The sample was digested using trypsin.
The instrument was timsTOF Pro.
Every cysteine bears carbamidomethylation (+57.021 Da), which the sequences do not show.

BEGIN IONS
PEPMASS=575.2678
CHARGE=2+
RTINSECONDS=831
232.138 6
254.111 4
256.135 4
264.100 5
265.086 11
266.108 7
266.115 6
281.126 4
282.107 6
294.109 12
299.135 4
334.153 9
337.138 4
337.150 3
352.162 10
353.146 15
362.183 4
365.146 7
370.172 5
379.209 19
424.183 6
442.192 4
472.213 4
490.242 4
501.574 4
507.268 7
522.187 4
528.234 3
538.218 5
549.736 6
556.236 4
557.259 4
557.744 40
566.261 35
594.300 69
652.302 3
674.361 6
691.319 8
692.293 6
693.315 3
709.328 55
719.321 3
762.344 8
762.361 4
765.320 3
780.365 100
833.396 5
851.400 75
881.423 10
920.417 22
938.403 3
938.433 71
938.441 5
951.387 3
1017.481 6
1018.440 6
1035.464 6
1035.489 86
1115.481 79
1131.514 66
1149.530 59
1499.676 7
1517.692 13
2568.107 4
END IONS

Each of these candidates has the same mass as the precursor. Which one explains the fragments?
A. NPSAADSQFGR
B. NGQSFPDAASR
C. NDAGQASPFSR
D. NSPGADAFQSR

A = NPSAADSQFGR. Number of matched b and y ions: 12 for A, 1 for B, 1 for C and 3 for D.

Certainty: very strong
Annotation: y2 (232.138); b3-H2O (281.126); b3-NH3 (282.107); b3 (299.135); b4-H2O (352.162); b4-NH3 (353.146); y3-NH3 (362.183); b4 (370.172); y3 (379.209); b5-NH3 (424.183); internal-PSAAD (442.192); y4-NH3 (490.242); y4 (507.268); b6 (556.236); precursor-H2O++ (566.261); y5 (594.300); y6-H2O (691.319); y6 (709.328); y7 (780.365); y8-H2O (833.396); y8 (851.400); y9-H2O (920.417); y9 (938.433); y10-H2O (1017.481); y10 (1035.489); precursor (1149.530)